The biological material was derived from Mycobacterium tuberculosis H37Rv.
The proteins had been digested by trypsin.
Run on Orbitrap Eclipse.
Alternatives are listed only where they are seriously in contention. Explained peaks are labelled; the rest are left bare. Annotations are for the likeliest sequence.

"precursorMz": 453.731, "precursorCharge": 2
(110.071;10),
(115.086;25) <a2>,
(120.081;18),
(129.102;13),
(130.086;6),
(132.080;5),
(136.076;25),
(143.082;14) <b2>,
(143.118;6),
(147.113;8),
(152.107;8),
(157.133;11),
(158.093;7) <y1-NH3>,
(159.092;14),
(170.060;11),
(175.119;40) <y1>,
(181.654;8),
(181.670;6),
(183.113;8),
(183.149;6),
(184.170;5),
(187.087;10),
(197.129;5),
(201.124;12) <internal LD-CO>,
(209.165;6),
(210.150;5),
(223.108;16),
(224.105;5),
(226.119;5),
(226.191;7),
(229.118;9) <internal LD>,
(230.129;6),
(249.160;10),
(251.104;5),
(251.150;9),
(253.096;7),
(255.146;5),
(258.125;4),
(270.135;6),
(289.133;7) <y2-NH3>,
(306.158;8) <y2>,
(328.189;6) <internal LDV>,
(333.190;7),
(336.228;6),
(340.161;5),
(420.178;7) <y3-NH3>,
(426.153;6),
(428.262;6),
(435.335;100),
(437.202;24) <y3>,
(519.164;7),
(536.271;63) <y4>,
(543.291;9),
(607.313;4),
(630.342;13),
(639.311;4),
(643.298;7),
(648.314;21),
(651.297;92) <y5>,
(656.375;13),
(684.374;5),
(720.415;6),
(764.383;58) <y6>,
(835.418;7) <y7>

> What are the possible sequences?
AALDVMMR
Estimated confidence: confident, 99%

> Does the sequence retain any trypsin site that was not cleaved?
No, none.